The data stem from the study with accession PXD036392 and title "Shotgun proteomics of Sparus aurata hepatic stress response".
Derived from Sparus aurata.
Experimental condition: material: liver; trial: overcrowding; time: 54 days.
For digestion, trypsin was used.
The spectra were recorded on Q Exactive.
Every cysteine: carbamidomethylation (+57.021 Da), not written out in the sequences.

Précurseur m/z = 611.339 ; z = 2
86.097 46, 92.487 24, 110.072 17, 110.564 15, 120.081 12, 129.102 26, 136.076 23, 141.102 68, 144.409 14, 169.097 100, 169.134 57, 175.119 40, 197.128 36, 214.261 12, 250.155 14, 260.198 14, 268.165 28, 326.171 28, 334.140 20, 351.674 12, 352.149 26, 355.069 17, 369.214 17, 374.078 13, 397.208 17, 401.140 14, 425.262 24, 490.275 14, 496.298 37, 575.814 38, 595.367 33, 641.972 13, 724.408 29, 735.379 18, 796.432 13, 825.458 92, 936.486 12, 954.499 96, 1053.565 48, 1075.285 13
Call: APVETEVAIHR
Certainty: high
Modified residues: none; Theoretical neutral mass: 1220.6513 Da; From protein: Small ribosomal subunit protein uS10 (RPS20, A0A671TXT6); Location: 11-21; Organism: Sparus aurata
Peak annotations:
86.097  imm. L/I
110.072  imm. H
141.102  a_2+
169.097  b_2+
169.134  internal-PV-CO
175.119  y_1+
197.128  internal-PV
250.155  b_3-H2O+
268.165  b_3+
326.171  internal-PVE
369.214  a_4+
397.208  b_4+
425.262  y_3+
496.298  y_4+
575.814  y_10++
595.367  y_5+
724.408  y_6+
825.458  y_7+
936.486  y_8-H2O+
954.499  y_8+
1053.565  y_9+